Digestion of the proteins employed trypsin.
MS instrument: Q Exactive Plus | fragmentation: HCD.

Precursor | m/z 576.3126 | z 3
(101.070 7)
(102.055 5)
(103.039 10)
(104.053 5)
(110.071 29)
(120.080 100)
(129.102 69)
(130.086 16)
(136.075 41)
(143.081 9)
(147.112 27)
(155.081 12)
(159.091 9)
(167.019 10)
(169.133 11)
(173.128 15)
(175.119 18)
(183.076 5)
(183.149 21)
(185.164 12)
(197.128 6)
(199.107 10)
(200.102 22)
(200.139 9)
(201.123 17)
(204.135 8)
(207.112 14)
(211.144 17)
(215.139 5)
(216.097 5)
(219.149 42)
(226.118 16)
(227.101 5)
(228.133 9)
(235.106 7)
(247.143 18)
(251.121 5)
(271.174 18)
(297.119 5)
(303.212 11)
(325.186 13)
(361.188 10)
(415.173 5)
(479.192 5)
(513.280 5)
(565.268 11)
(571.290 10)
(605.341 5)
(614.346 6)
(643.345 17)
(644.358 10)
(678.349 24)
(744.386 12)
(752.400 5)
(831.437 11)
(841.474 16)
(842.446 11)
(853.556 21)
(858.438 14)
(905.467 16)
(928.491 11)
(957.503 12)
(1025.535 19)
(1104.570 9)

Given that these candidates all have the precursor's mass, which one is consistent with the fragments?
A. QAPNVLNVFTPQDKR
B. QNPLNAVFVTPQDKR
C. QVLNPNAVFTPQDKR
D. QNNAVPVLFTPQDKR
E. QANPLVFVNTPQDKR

E, that is, QANPLVFVNTPQDKR. How many b and y ions does each candidate match? 6 for A, 4 for B, 5 for C, 4 for D and 8 for E.

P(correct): 0.99
Fragment ions: 101.07 (a1), 120.08 (imm. F), 175.12 (y1), 183.08 (b2-NH3), 200.10 (b2), 297.12 (b3-NH3), 303.21 (y2), 325.19 (internal NPL), 605.34 (b6-H2O), 643.35 (y5), 744.39 (y6), 752.40 (b7-H2O), 858.44 (y7), 957.50 (y8), 1104.57 (y9)